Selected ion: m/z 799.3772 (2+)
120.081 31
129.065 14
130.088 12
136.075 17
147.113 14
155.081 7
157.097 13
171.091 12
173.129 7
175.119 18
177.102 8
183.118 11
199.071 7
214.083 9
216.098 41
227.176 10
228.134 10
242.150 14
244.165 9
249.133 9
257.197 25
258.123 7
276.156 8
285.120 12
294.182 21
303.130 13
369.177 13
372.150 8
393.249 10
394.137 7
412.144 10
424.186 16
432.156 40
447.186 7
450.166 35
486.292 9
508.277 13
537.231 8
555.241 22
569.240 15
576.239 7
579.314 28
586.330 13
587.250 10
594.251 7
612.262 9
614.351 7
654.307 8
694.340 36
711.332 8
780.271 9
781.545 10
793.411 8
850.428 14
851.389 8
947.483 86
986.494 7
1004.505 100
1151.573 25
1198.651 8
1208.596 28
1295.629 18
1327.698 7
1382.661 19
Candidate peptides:
1. TNSSGFGPGVDADVFK | 99%
Chemical formula: C70H104N18O25
Calculated monoisotopic mass: 1596.7420 Da
Precursor mass error: -1.3 ppm
Source protein: Coatomer subunit delta (LOC112277023, A9RMY5)
Location: 208-223
Neutral mass: 1596.740 Da
Fragment ions:
* 120.081 = imm F
* 130.088 = y1-NH3+
* 147.113 = y1+
* 155.081 = int. GP
* 157.097 = int. GV
* 199.071 = b2-NH3+
* 216.098 = b2+
* 285.120 = b3-H2O+
* 294.182 = y2+
* 303.130 = b3+
* 369.177 = int. PGVD
* 372.150 = b4-H2O+
* 393.249 = y3+
* 447.186 = b5+
* 508.277 = y4+
* 555.241 = int. PGVDAD
* 576.239 = b6-H2O+
* 579.314 = y5+
* 594.251 = b6+
* 694.340 = y6+
* 793.411 = y7+
* 850.428 = y8+
* 947.483 = y9+
* 986.494 = y10-H2O+
* 1004.505 = y10+
* 1151.573 = y11+
* 1208.596 = y12+
* 1295.629 = y13+
* 1382.661 = y14+

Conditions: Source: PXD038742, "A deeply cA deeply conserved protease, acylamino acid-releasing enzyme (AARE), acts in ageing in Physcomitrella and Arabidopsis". Proteins were digested with trypsin. MS/MS acquired on Q Exactive.